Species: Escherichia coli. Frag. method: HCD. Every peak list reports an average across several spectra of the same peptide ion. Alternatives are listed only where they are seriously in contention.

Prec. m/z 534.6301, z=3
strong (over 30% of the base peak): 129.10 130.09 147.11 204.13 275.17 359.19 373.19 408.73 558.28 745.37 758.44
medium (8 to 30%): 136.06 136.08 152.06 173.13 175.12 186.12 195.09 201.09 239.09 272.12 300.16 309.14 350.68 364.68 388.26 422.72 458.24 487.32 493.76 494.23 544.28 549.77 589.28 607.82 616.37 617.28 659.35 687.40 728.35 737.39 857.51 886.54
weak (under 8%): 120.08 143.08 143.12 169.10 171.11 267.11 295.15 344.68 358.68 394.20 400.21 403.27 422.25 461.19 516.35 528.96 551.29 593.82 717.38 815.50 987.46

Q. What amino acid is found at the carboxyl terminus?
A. K (lysine).

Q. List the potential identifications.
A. {"KGVHEGHVAAEVIAGK": 0.99}

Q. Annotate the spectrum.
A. y1 = 147.11, y2 = 204.13, y3 = 275.17, y4 = 388.26, y5 = 487.32, y6 = 616.37, y7 = 687.40, y8 = 758.44, y9 = 857.51, y13++ = 659.35, y15++ = 737.39, b2 = 186.12, b4 = 422.25, b5 = 551.29, b7 = 745.37, b7++ = 373.19, b8++ = 422.72, b9++ = 458.24, b10++ = 493.76, b11++ = 558.28, b12++ = 607.82, y1-H2O = 129.10, y1-NH3 = 130.09, b2-NH3 = 169.10, b7-NH3 = 728.35, b7-NH3++ = 364.68, b11-NH3++ = 549.77, a7 = 717.38, parent-NH3+++ = 528.96, internal AA = 143.08, internal VA-CO = 143.12, internal VA = 171.11, internal GH = 195.09, internal AE = 201.09, internal HE = 267.11, internal AAE = 272.12, internal AEV = 300.16, internal HEGH = 461.19

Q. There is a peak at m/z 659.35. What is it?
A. m/z 659.35 is due to y13++, that is, the last 13 residues (HEGHVAAEVIAGK), charge 2+.